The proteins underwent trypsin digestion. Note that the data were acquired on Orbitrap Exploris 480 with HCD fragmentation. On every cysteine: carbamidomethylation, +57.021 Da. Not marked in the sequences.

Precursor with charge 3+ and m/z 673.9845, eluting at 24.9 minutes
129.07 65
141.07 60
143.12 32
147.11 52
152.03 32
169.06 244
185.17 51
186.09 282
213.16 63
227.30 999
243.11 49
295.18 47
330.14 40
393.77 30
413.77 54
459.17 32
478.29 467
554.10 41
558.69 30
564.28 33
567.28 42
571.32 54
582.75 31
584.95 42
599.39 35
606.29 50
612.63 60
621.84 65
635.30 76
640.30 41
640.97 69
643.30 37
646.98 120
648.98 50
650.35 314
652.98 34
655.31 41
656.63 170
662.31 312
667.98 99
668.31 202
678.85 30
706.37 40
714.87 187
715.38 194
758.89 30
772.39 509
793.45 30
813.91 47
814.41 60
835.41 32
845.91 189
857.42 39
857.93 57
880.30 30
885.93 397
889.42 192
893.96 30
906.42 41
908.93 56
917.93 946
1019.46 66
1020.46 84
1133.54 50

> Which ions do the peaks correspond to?
m/z 169.06: b2-NH3
m/z 186.09: b2
m/z 243.11: b3
m/z 330.14: b4
m/z 413.77: y7++
m/z 459.17: b5-H2O
m/z 478.29: y8++
m/z 571.32: y10++
m/z 599.39: y5
m/z 621.84: y11++
m/z 650.35: y12++
m/z 667.98: precursor-H2O+++
m/z 668.31: precursor-NH3+++
m/z 714.87: y13++
m/z 715.38: y13++ isotope
m/z 772.39: y14++
m/z 813.91: y15-CH4SO++
m/z 814.41: y15-CH4SO++ isotope
m/z 845.91: y15++
m/z 857.42: y16-CH4SO++
m/z 857.93: y16-CH4SO++ isotope
m/z 885.93: y17-CH4SO++
m/z 889.42: y16++
m/z 908.93: y17-H2O++
m/z 917.93: y17++

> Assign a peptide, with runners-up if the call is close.
GQGSM(+15.99)DEGTADERAPLIRT
Confidence: 0.99
Competing matches: none close

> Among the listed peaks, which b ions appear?
b2, b3 and b4.